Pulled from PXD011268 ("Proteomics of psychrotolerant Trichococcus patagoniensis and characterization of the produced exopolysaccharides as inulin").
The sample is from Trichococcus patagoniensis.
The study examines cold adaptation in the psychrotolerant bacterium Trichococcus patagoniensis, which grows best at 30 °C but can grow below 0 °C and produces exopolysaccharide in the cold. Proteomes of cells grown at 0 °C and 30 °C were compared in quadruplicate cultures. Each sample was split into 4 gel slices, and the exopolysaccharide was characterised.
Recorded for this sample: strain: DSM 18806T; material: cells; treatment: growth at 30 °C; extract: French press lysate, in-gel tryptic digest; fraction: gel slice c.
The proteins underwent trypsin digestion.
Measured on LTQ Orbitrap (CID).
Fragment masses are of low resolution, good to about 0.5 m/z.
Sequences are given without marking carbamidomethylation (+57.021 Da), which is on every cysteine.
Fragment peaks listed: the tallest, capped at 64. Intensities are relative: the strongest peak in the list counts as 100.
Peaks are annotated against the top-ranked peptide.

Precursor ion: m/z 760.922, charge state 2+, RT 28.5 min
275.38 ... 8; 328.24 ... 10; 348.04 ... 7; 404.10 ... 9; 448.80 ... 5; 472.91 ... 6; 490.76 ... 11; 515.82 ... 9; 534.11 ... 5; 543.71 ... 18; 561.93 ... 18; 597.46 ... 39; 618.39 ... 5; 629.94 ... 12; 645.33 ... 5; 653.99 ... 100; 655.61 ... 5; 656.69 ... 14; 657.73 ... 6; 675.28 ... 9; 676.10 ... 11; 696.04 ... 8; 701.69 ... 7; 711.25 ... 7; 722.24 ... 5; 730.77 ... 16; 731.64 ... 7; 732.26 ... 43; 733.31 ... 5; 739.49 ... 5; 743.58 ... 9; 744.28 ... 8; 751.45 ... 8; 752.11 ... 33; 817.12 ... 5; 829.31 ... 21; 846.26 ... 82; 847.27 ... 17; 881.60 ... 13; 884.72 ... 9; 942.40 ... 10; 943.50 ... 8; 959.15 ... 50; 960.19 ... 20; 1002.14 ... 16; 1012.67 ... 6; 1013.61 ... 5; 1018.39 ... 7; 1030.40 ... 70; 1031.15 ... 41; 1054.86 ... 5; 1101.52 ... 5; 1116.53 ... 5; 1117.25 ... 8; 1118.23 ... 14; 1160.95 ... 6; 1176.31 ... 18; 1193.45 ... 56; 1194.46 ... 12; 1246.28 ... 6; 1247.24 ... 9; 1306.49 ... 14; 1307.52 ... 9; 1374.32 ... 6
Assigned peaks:
y3: 404.10
y7: 732.26
y8: 846.26
y9: 959.15
y10: 1030.40
y10++: 515.82
y11: 1193.45
y11++: 597.46
y12: 1306.49
y12++: 653.99
b11: 1117.25
y9-NH3: 942.40
y11-NH3: 1176.31
a5: 534.11
b6 or y6: 675.28
b8-NH3 or y8-NH3: 829.31
p-H2O++: 752.11
y7 isotope: 733.31
y8 isotope: 847.27
y9-NH3 isotope: 943.50
y9 isotope: 960.19
y11 isotope: 1194.46
y12 isotope: 1307.52
Leading candidate: TLLYAINGGVDEKK
Confidence: secure
Modified residues: none
Formula: C68H113N17O22
Explained intensity: 63%
Backbone bonds with an ion: 7 of 13
Organism: Trichococcus patagoniensis
Measured neutral mass: 1519.829 Da
Stretches of unproven order: T1-L2, G8-D11, E12-K14